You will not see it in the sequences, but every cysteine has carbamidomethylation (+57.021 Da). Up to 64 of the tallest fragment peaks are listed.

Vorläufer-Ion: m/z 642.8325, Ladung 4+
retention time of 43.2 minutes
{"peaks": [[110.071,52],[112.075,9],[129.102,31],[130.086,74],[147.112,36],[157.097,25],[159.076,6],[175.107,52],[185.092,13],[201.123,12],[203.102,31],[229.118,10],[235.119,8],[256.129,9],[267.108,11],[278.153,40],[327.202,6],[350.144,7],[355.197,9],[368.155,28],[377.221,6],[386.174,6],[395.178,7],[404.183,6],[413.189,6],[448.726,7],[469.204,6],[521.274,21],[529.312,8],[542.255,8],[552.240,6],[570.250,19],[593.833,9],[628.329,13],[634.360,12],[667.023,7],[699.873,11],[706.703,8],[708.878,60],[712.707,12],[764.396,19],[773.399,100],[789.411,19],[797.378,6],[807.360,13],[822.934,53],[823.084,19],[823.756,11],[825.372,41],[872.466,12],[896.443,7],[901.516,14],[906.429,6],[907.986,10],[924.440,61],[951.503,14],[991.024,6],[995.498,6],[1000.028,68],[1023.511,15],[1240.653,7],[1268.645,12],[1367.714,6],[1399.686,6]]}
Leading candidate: TTTEHPSAVVEETERPGIIGSVMK (prob. 0.99)
Mods: none
Share of listed intensity explained: 88%
Cleavages seen: 18 of 23
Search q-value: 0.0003
Fragment matches:
  110.071 imm(H)
  129.102 y1-H2O
  130.086 y1-NH3
  147.112 y1
  159.076 internal SA
  175.107 a2
  185.092 b2-H2O
  201.123 internal VE-CO
  203.102 b2
  229.118 internal VE
  235.119 internal HP
  256.129 internal PSA
  267.108 internal EH
  278.153 y2
  350.144 internal TEH-H2O
  355.197 internal PSAV
  368.155 internal TEH
  377.221 y3
  404.183 b8-H2O²⁺
  413.189 b8²⁺
  469.204 internal TTEH
  521.274 y5
  529.312 y10²⁺
  542.255 a5
  552.240 b5-H2O
  570.250 b5
  593.833 y11²⁺
  634.360 y6
  667.023 y19³⁺
  699.873 y13-H2O²⁺
  708.878 y13²⁺
  712.707 y20³⁺
  773.399 y14²⁺
  789.411 y22³⁺
  797.378 a8
  807.360 b8-H2O
  822.934 y15²⁺
  823.084 y23³⁺
  825.372 b8
  872.466 y16²⁺
  896.443 a9
  901.516 y9
  906.429 b9-H2O
  907.986 y17²⁺
  924.440 b9
  951.503 y18²⁺
  991.024 y19-H2O²⁺
  1000.028 y19²⁺
  1023.511 b10

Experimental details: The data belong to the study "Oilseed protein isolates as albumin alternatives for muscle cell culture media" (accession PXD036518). Enzyme: trypsin. MS2 spectra: HCD, acquired on Orbitrap Exploris 480.